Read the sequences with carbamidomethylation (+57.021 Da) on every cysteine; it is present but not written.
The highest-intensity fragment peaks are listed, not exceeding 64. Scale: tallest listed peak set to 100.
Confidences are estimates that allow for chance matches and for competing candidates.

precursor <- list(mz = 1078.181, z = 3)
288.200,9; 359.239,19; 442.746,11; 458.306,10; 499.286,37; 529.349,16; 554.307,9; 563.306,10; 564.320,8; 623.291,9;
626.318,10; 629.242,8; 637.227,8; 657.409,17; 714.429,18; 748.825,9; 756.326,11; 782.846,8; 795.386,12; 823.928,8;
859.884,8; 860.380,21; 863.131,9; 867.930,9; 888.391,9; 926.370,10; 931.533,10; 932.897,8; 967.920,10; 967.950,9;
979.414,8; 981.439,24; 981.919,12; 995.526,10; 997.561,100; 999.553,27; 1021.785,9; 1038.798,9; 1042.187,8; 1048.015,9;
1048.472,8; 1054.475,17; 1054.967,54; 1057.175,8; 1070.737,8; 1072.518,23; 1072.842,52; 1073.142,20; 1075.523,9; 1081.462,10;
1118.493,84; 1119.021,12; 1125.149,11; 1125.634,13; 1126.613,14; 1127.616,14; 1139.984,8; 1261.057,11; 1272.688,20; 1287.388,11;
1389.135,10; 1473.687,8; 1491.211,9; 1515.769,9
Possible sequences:
1. HDYPDKPMLFTENEGWFQPWGQAVAIR (0.90)
Share of listed intensity explained: 41%
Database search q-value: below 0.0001
Measured neutral mass: 3231.521 Da
Fragment ions: 288.200 is y2 | 359.239 is y3 | 458.306 is y4 | 529.349 is y5 | 657.409 is y6 | 714.429 is y7 | 997.561 is y9 | 499.286 is y9^2 | 1125.634 is y10 | 563.306 is y10^2 | 1272.688 is y11 | 1515.769 is y13 | 756.326 is b6 | 1054.475 is b17^2 | 1118.493 is b18^2 | 1072.518 is precursor-17^3

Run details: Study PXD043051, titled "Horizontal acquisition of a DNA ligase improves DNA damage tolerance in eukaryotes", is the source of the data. The sample material stems from Adineta vaga. Recorded for this sample: material: whole animal soluble protein extract. Proteolysis was carried out with trypsin. Measurements were performed with timsTOF Pro as the instrument.